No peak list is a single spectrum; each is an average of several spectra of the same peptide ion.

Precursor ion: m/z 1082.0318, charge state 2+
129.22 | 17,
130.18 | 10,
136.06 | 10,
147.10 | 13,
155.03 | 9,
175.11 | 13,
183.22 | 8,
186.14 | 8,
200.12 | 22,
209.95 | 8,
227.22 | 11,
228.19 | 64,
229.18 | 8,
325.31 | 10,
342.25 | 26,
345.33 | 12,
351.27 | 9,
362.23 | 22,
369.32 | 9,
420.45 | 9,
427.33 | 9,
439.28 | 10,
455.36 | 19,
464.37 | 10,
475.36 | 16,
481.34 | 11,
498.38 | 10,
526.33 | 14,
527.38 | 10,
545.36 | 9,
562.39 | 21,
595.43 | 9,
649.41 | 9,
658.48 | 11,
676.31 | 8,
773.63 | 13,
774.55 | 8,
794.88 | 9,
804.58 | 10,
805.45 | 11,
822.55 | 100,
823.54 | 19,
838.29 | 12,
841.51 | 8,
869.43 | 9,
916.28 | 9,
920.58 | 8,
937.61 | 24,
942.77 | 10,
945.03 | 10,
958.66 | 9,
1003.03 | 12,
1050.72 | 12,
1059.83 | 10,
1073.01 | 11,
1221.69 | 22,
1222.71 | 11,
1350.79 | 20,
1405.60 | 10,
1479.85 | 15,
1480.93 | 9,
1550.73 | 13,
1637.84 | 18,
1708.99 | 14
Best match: NLNLASAEEGNIDPYSLNTK - 99%
Modified residues: none
Chemical formula: C92H147N25O35
Calculated mass: 2162.0491 Da
Bonds covered: 15 of 19
Annotated peaks:
129.22 | 17 (y1-H2O),
130.18 | 10 (unknown),
136.06 | 10 (Y immonium),
147.10 | 13 (y1),
155.03 | 9 (unknown),
175.11 | 13 (unknown),
183.22 | 8 (unknown),
186.14 | 8 (unknown),
200.12 | 22 (a2),
209.95 | 8 (unknown),
227.22 | 11 (unknown),
228.19 | 64 (b2),
229.18 | 8 (unknown),
325.31 | 10 (b3-NH3),
342.25 | 26 (b3),
345.33 | 12 (y3-NH3),
351.27 | 9 (unknown),
362.23 | 22 (y3),
369.32 | 9 (unknown),
420.45 | 9 (unknown),
427.33 | 9 (a4),
439.28 | 10 (unknown),
455.36 | 19 (b4),
464.37 | 10 (unknown),
475.36 | 16 (y4),
481.34 | 11 (unknown),
498.38 | 10 (a5),
526.33 | 14 (b5),
527.38 | 10 (unknown),
545.36 | 9 (y5-NH3),
562.39 | 21 (y5),
595.43 | 9 (b6-H2O),
649.41 | 9 (unknown),
658.48 | 11 (unknown),
676.31 | 8 (y12^2+),
773.63 | 13 (unknown),
774.55 | 8 (unknown),
794.88 | 9 (unknown),
804.58 | 10 (y7-H2O),
805.45 | 11 (y7-NH3),
822.55 | 100 (y7),
823.54 | 19 (y7 M+1),
838.29 | 12 (unknown),
841.51 | 8 (unknown),
869.43 | 9 (unknown),
916.28 | 9 (unknown),
920.58 | 8 (y8-NH3),
937.61 | 24 (y8),
942.77 | 10 (unknown),
945.03 | 10 (unknown),
958.66 | 9 (unknown),
1003.03 | 12 (unknown),
1050.72 | 12 (y9),
1059.83 | 10 (unknown),
1073.01 | 11 (precursor-H2O^2+),
1221.69 | 22 (y11),
1222.71 | 11 (y11 M+1),
1350.79 | 20 (y12),
1405.60 | 10 (unknown),
1479.85 | 15 (y13),
1480.93 | 9 (y13 M+1),
1550.73 | 13 (y14),
1637.84 | 18 (y15),
1708.99 | 14 (y16)

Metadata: Taxonomy: Zea mays. Dissociation method: HCD. Fragments were measured at unit resolution, so match them within 0.5 m/z.